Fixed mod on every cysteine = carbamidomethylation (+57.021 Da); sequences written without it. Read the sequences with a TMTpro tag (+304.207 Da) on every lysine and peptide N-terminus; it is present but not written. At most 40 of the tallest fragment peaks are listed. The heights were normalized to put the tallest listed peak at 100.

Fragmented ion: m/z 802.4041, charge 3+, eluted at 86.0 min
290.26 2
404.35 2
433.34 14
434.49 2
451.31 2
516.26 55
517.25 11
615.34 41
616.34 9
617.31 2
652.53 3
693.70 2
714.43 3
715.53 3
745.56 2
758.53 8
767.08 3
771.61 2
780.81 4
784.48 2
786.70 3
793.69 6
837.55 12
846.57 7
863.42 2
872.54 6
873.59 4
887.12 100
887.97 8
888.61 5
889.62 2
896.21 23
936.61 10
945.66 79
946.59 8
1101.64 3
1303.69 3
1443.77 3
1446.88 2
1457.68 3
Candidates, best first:
* QPSGAGLCDITEGTVVPEDR (highly likely, 90%)
Mods: only the fixed ones
Calculated monoisotopic mass: 2404.1865 Da
Error: +1.7 ppm
Matched intensity: 86%
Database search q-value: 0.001
Organism: Rattus norvegicus
Order not fixed by the main ion series: P2-A5, G6-I10, T11-E12, G13-T14, P17-E18, D19-R20
Fragment ions: 887.12 [b15-H2O++], 945.66 [b16++], 516.26 [y4+], 615.34 [y5+], 896.21 [b15++], 433.34 [b1+], 837.55 [b14-H2O++], 517.25 [y4+ 13C], 936.61 [b16-H2O++], 616.34 [y5+ 13C], 758.53 [b12-H2O++], 846.57 [b14++], 872.54 [y8+], 873.59 [y8+ 13C], 1303.69 [b10+], 714.43 [y6+], 652.53 [b10++], 290.26 [y2+], 745.56 [b5+], 434.49 [b1+ 13C], 784.48 [b6-H2O+]

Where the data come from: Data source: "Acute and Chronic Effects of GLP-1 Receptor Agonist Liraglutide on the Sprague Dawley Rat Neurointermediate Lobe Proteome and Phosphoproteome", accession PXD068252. Origin (species): Rattus norvegicus. Conditions of this sample: material: neurointermediate lobe of pituitary; strain: Sprague Dawley; fraction: 12. Protease used: trypsin. The spectra come from Orbitrap Fusion Lumos, and fragmentation was by CID. Fragment m/z values are accurate only to about 0.5.